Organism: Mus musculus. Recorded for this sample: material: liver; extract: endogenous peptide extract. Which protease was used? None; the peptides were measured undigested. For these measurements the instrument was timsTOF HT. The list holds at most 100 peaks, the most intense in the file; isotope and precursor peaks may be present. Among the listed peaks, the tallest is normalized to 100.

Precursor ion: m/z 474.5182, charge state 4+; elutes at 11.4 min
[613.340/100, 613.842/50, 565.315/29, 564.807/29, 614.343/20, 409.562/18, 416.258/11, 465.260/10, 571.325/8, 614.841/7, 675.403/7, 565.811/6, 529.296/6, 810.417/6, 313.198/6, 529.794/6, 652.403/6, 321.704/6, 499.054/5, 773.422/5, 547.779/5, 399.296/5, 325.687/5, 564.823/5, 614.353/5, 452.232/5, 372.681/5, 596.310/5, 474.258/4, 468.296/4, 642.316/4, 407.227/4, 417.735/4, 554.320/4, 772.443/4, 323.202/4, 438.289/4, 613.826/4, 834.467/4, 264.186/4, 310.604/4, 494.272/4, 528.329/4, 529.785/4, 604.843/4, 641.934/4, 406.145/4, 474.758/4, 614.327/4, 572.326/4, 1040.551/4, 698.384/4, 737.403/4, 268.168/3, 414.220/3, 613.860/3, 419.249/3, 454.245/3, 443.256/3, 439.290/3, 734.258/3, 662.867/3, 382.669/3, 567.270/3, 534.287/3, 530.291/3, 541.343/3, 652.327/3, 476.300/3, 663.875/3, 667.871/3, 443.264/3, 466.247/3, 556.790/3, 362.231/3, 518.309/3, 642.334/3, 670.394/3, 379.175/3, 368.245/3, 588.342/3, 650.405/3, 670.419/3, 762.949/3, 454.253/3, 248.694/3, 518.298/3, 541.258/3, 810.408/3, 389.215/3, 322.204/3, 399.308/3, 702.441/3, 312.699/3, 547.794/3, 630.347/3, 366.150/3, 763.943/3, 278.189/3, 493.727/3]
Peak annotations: 416.26 y3 +LQR; 772.44 y6 +QID; 529.30 y8(2+) +ER; 564.81 y9(2+) +A; 613.34 y10(2+) +P; 662.87 y11(2+) +V; 698.38 y12(2+) +A; 571.33 b6; 670.39 b7 +V; 1040.55 y8-NH3; 268.17 int(AVP); 454.25 int(PAER); 529.79 y8(2+) 13C; 530.29 y8(2+) 13C2; 572.33 b6 13C; 613.84 y10(2+) 13C; 614.34 y10(2+) 13C2; 614.84 y10(2+) 13C3
Best match: DGAKKAVPAERQIDLQR
Reliability: probable
Modified residues: none
Chemical formula: C80H139N27O26
Calculated monoisotopic mass: 1894.0385 Da
Precursor mass error: +2.8 ppm
Explained intensity: 43%
Bonds covered: 7 of 16
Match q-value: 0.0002
Protein's organism: Mus musculus
Measured neutral mass: 1894.044 Da
Residues whose order the peaks leave open: D1-K5, E10-R11, Q12-D14, L15-R17